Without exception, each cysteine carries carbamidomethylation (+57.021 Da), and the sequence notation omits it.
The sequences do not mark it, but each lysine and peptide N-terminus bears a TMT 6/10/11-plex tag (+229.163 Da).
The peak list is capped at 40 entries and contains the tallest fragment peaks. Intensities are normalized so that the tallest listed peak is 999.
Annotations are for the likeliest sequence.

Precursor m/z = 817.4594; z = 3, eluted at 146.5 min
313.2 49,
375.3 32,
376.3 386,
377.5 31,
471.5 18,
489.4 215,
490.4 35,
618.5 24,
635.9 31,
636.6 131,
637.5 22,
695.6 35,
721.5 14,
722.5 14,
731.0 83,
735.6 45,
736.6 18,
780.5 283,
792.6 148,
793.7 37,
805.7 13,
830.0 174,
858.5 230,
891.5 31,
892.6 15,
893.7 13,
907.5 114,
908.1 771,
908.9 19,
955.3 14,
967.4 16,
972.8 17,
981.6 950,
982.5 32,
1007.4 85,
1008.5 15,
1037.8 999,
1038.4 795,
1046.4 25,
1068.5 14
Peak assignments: y1+ at 376.3 | y2+ at 489.4 | y3+ at 636.6 | y4+ at 735.6 | y5+ at 792.6 | y6+ at 891.5 | b8+ at 1007.4 | b12++ at 695.6 | b13++ at 731.0 | b14++ at 780.5 | b16++ at 858.5 | b17++ at 908.1 | b18++ at 981.6 | b19++ at 1037.8 | y3-H2O+ at 618.5 | b15++ or y14++ at 830.0 | y1+ isotope at 377.5 | y2+ isotope at 490.4 | y3+ isotope at 637.5 | y4+ isotope at 736.6 | y5+ isotope at 793.7 | y6+ isotope at 892.6 | b8+ isotope at 1008.5
Sequence: SFGEAASQPDGLAVVGVFLK
Match confidence: 0.90
Modifications: only the fixed ones
Error: -2.4 ppm
Explained intensity: 79%
Protein match: Carbonic anhydrase (cahz, A0A671VMP8)
Location: 129-148
Taxon: Sparus aurata

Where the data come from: The sample derives from Sparus aurata. The study asks whether gilthead seabream spermatozoa synthesise proteins during post-testicular maturation. Germ cells and spermatozoa at successive stages (testicular haploid germ cells, intratesticular, excurrent duct and ejaculated sperm) were compared by TMT quantitative proteomics, complemented by in vitro incubation, motility assays and polysome profiling. FACS-isolated cells or sperm lysed in SDS; FASP tryptic digestion; TMT 6-plex (whole cell) or 10-plex (nuclear) labelling; SCX or high-pH RP fractionation; nanoLC-MS/MS on LTQ-Orbitrap XL (CID/HCD) or Orbitrap Fusion Lumos (SPS-MS3). Enzyme used for proteolysis: trypsin. Method used for fragmentation: CID. Fragment m/z values are accurate only to about 0.5.